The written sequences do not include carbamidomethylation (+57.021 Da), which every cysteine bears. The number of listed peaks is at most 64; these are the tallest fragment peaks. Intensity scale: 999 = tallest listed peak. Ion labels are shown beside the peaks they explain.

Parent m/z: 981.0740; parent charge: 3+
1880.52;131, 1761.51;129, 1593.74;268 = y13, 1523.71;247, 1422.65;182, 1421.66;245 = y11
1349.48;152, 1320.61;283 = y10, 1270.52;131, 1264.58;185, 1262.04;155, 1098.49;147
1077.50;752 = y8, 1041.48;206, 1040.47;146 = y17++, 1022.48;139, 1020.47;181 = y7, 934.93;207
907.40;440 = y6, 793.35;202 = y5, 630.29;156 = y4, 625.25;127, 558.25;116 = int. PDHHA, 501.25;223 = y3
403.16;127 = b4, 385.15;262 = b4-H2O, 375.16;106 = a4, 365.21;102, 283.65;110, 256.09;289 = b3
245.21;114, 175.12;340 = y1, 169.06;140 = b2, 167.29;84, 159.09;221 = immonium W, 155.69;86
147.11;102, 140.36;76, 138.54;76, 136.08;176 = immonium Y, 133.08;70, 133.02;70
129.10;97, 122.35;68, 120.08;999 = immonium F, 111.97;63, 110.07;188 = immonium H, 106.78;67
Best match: AN[Ammonia-loss]SFDDDNPDHHATTGWGLNYEYYR
Confidence: medium
Neutral mass: 2940.200 Da

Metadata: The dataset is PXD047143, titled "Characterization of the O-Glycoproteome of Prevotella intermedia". Sampled organism(s): Prevotella intermedia ATCC 25611 = DSM 20706. Proteins were proteolysed with trypsin. For these measurements the instrument was Orbitrap Fusion Lumos.